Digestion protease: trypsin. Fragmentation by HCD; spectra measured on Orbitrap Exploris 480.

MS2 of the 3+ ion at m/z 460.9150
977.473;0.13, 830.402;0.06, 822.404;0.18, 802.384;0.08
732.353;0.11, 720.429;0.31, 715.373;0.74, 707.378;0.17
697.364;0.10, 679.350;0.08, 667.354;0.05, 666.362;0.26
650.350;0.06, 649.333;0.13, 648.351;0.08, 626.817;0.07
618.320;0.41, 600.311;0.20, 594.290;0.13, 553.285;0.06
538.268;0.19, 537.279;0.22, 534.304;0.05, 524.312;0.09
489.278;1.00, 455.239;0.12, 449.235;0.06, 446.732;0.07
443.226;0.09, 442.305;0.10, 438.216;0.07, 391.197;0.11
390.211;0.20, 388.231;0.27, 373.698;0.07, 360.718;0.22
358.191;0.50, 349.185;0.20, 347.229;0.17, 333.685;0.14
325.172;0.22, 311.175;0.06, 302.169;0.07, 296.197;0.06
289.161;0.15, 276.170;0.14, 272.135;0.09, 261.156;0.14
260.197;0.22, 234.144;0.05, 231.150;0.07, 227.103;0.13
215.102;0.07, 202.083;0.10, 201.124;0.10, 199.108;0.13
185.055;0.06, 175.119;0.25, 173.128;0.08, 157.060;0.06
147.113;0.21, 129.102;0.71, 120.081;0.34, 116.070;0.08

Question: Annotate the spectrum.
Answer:
mz,ion
489.278,y4
715.373,y6
358.191,y6^2+
618.320,y5
120.081,imm(F)
388.231,y3
666.362,b5
175.119,y1
325.172,b5-NH3^2+
600.311,y5-H2O
349.185,y6-H2O^2+
538.268,int(FKFD)
289.161,y2
333.685,b5^2+
276.170,b2
227.103,int(PE)
649.333,b5-NH3
977.473,y8
199.108,int(PE-CO)
455.239,precursor-NH3^3+
391.197,int(KFD)
201.124,int(TV)
697.364,y6-H2O
272.135,y2-NH3
173.128,int(TV-CO)
648.351,b5-H2O
626.817,y10^2+
446.732,b7^2+
438.216,b7-NH3^2+
373.698,b6-NH3^2+
830.402,y7
553.285,y9^2+
534.304,b4-NH3

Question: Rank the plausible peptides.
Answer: KFKFDPETVNR
Conf.: high, 99%

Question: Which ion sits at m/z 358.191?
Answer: The ion at m/z 358.191 is y6^2+, corresponding to the last 6 residues (PETVNR), charge 2+.

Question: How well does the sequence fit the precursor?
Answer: Compared with the calculated m/z (460.9139), the error amounts to +2.5 ppm.

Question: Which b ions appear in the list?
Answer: b2, b5 and b7.